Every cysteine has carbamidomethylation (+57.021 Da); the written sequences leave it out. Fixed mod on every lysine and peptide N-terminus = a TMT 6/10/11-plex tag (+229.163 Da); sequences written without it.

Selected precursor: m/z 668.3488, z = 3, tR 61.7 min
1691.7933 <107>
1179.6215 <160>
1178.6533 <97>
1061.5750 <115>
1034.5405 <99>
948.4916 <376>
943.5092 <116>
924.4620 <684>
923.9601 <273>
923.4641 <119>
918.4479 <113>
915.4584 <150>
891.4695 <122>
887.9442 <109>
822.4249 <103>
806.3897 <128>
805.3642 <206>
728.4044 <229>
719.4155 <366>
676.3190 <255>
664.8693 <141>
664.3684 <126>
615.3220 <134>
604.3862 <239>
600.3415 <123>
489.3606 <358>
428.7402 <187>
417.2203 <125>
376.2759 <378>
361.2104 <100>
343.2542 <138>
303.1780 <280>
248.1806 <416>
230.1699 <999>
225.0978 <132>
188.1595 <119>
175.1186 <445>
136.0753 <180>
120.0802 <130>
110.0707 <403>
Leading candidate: MAEDELFNKYER (prob. 90%)
Mods: only the fixed ones | Elemental formula: C83[13C]8H141N19[15N]2O27S | Monoisotopic mass: 2002.0236 Da | Precursor mass error: +0.5 ppm | Share of listed intensity explained: 30% | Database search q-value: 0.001 | Order not shown by the fragments: A2-D4, F7-E11
Fragment annotation:
1691.7933 <107> <?>
1179.6215 <160> <?>
1178.6533 <97> <?>
1061.5750 <115> <?>
1034.5405 <99> <?>
948.4916 <376> <?>
943.5092 <116> <?>
924.4620 <684> <?>
923.9601 <273> <?>
923.4641 <119> <?>
918.4479 <113> <b6>
915.4584 <150> <?>
891.4695 <122> <?>
887.9442 <109> <?>
822.4249 <103> <?>
806.3897 <128> <?>
805.3642 <206> <b5>
728.4044 <229> <?>
719.4155 <366> <?>
676.3190 <255> <b4>
664.8693 <141> <y8++ 13C>
664.3684 <126> <y8++>
615.3220 <134> <?>
604.3862 <239> <?>
600.3415 <123> <?>
489.3606 <358> <?>
428.7402 <187> <?>
417.2203 <125> <?>
376.2759 <378> <?>
361.2104 <100> <b1>
343.2542 <138> <?>
303.1780 <280> <?>
248.1806 <416> <?>
230.1699 <999> <tag ion>
225.0978 <132> <?>
188.1595 <119> <?>
175.1186 <445> <y1>
136.0753 <180> <imm Y>
120.0802 <130> <imm F>
110.0707 <403> <?>

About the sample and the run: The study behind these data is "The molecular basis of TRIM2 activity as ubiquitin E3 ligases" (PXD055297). The study's record names Homo sapiens and Mus musculus. Lysis, reduction/alkylation, SP3 trypsin digestion, TMT isobaric labelling, pooling, offline high pH reversed-phase fractionation; nanoLC C18 with DDA on Orbitrap Fusion Lumos, positive mode. Conditions of this sample: method: TMT isobaric labelling, high pH reversed-phase fractionation, nanoLC-MS/MS DDA; fraction: fraction 11. Proteolysis: trypsin. Ions fragmented via HCD.